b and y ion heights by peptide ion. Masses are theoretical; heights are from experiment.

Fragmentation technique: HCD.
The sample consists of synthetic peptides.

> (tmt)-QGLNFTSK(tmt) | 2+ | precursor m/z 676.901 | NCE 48
358.229 100 b1
376.276 39 y1
415.250 97 b2
463.308 38 y2
528.334 36 b3
564.355 19 y3
642.377 48 b4
711.424 9 y4
789.446 7 b5
825.467 5 y5
938.551 3 y6

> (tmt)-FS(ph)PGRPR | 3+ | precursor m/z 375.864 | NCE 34
136.589 5 y2²⁺
175.119 23 y1
214.640 2 y3²⁺
243.151 5 y4²⁺
272.172 38 y2
291.677 100 y5²⁺
377.239 14 b1
485.294 3 y4
544.237 1 b2
582.347 1 y5

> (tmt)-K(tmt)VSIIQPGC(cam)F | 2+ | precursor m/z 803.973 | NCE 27
326.117 21 y2
383.138 6 y3
480.191 100 y4
500.352 21 b5²⁺
564.381 96 b6²⁺
587.428 5 b1
608.250 6 y5
612.908 2 b7²⁺
641.418 11 b8²⁺
686.497 4 b2
721.434 17 b9²⁺
773.529 5 b3
886.613 11 b4
999.697 20 b5
1127.755 55 b6
1281.829 2 b8

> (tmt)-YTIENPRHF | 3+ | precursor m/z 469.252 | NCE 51
166.086 8 y1
303.145 23 y2
393.234 100 b1
459.246 3 y3
494.281 65 b2
556.299 12 y4
607.365 8 b3
670.342 3 y5
736.408 5 b4
799.385 1 y6
850.451 2 b5

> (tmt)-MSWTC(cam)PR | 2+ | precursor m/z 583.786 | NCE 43
175.119 50 y1
272.172 87 y2
361.211 76 b1
432.202 22 y3
448.243 100 b2
533.250 20 y4
634.322 57 b3
719.329 13 y5
735.370 39 b4
806.361 35 y6
895.400 9 b5

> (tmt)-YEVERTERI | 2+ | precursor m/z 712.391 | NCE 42
288.203 53 y2
393.234 43 b1
417.246 15 y3
451.756 6 y7²⁺
453.748 13 b5²⁺
518.293 15 y4
522.276 100 b2
568.793 43 b7²⁺
621.345 51 b3
646.843 62 b8²⁺
674.394 15 y5
750.387 62 b4
906.488 9 b5
1031.548 8 y8

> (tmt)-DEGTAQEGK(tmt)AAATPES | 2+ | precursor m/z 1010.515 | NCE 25
332.145 9 y3
345.197 6 b1
433.193 4 y4
474.240 5 b2
632.309 2 b4
687.867 5 b9²⁺
703.346 3 b5
723.385 8 b10²⁺
758.904 14 b11²⁺
794.423 27 b12²⁺
831.405 3 b6
844.946 100 b13²⁺
957.994 24 b15²⁺
960.447 7 b7
1017.469 1 b8
1060.584 5 y9
1189.626 1 y10
1675.834 1 y15

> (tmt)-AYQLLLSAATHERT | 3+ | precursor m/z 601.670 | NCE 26
120.066 3 y1
271.638 6 y4²⁺
276.167 4 y2
322.162 7 y5²⁺
357.680 16 y6²⁺
393.199 12 y7²⁺
405.209 13 y3
436.715 26 y8²⁺
493.257 32 y9²⁺
542.268 25 y4
549.799 13 y10²⁺
592.329 38 b3
606.341 6 y11²⁺
643.316 35 y5
699.901 10 b11²⁺
705.413 100 b4
714.353 51 y6
764.422 3 b12²⁺
785.390 29 y7
818.497 84 b5
842.473 4 b13²⁺
872.422 85 y8
931.581 10 b6
985.506 38 y9
1098.590 6 y10

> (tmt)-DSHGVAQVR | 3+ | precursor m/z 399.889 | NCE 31
175.119 21 y1
274.187 6 y2
285.148 82 b3²⁺
313.658 100 b4²⁺
345.197 31 b1
363.193 13 b5²⁺
383.720 9 y7²⁺
398.711 10 b6²⁺
402.246 13 y3
427.236 9 y8²⁺
432.229 42 b2
462.740 7 b7²⁺
473.283 87 y4
569.288 7 b3
572.352 31 y5
626.310 15 b4
629.373 90 y6

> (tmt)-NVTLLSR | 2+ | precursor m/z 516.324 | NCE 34
175.119 100 y1
262.151 11 y2
344.213 36 b1
375.235 6 y3
443.282 25 b2
488.319 7 y4
544.329 47 b3
589.367 19 y5
657.413 67 b4
688.435 15 y6
770.497 38 b5
857.529 21 b6

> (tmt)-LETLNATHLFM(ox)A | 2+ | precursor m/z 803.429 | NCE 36
237.090 13 y2
343.254 14 b1
384.159 6 y3
472.297 13 b2
555.311 82 b8²⁺
573.345 18 b3
611.853 31 b9²⁺
634.302 5 y5
685.388 12 b10²⁺
686.429 22 b4
800.472 37 b5
871.509 43 b6
972.556 100 b7
1109.615 12 b8

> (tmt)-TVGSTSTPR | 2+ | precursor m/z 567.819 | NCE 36
175.119 50 y1
272.172 26 y2
331.218 100 b1
373.219 17 y3
430.286 26 b2
574.340 20 b4
675.387 30 b5
705.353 100 y7
762.419 76 b6
804.421 85 y8
863.467 96 b7

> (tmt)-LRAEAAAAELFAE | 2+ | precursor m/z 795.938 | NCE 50
148.060 91 y1
219.098 32 y2
343.254 29 b1
421.258 83 b6²⁺
456.777 100 b7²⁺
492.295 48 b8²⁺
499.355 16 b2
556.817 16 b9²⁺
570.393 13 b3
699.435 17 b4
770.472 30 b5
841.509 47 b6
912.546 42 b7
983.584 17 b8
1112.626 25 b9